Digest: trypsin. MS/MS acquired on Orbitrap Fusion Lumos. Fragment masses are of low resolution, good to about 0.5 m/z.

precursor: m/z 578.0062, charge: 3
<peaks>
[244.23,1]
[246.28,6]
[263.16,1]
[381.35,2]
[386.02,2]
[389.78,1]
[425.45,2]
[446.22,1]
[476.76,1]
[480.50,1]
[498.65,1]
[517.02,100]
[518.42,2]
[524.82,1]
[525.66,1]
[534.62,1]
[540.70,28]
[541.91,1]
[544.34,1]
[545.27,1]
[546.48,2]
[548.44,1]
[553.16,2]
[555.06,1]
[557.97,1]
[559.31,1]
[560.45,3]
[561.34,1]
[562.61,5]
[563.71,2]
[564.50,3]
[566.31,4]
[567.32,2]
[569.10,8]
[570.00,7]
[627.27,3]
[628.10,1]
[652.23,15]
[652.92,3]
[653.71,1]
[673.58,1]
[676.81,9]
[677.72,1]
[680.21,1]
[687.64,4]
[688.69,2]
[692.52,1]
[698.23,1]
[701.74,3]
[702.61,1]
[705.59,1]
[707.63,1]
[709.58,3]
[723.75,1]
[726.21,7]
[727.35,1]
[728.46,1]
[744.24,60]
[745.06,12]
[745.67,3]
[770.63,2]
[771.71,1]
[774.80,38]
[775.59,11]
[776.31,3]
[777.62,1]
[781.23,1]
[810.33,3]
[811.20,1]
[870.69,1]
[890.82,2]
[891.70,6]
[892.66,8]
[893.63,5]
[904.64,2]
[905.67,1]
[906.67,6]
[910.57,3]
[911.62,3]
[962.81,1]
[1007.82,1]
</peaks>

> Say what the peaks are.
ion	m/z
y2 +VK	246.28
y8	770.63
y11²⁺ +KPK	562.61
y13²⁺ +VE	676.81
y14²⁺ +V	726.21
y15²⁺ +P	774.80
y15³⁺	517.02
y16²⁺ +A	810.33
y16³⁺	540.70
b15²⁺	744.24
y8 isotope	771.71

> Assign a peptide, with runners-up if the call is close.
(+42.01)-AAPVVEKPKPAGLADVK [near certain]